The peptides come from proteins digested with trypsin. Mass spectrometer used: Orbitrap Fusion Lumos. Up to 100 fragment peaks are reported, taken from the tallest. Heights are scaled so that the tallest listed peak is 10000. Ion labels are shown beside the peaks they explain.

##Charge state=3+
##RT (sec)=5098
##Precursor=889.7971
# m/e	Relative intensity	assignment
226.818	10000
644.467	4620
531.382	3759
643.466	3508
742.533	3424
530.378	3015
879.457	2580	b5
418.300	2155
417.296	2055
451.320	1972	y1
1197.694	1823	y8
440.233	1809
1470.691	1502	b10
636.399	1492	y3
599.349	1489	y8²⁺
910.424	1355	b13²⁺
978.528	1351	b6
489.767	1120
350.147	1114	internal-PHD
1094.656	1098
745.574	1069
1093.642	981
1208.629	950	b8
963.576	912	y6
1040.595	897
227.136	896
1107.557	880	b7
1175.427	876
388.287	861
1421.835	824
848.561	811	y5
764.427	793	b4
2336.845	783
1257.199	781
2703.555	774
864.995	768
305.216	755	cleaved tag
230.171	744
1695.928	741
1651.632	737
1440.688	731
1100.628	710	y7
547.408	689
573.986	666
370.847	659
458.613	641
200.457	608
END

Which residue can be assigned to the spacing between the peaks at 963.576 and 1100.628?
Subtraction gives 137.052, which matches the residue mass of histidine (H) (137.059).

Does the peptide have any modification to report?
Yes, record a TMTpro tag on the N-terminus and a TMTpro tag on K18.

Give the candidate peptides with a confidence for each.
[+304.2071]-MSLQDVETMMPHDLVNAK[+304.2071]
Conf.: very high

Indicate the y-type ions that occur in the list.
y1, y3, y5, y6, y7 and y8.